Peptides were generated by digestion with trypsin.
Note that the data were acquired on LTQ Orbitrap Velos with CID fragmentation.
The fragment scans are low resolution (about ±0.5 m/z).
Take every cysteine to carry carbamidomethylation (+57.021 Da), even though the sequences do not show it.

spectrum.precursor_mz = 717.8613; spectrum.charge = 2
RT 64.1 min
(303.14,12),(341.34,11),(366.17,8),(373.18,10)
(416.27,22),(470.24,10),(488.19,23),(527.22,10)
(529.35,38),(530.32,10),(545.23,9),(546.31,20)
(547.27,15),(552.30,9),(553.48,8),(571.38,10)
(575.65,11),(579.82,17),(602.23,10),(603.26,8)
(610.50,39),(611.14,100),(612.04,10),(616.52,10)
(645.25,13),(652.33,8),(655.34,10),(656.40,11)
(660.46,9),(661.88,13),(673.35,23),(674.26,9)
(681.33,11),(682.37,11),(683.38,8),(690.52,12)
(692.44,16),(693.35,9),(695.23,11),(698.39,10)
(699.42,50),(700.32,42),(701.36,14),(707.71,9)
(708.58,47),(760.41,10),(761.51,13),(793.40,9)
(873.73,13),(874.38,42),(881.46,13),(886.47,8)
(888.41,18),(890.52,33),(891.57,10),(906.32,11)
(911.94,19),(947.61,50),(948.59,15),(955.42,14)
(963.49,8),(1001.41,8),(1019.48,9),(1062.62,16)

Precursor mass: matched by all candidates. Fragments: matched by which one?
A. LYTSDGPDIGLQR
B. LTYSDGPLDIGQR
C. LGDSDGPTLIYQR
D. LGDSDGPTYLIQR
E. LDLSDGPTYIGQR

(D)

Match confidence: high
Labelled peaks:
303.14  y2
373.18  b4
416.27  y3
470.24  b5-H2O
488.19  b5
527.22  b6-H2O
529.35  y4
530.32  y4 M+1
545.23  b6
692.44  y5
693.35  y5 M+1
708.58  p-H2O++
793.40  y6
888.41  b9-H2O
890.52  y7
891.57  y7 M+1
906.32  b9
947.61  y8
948.59  y8 M+1
1001.41  b10-H2O
1019.48  b10
1062.62  y9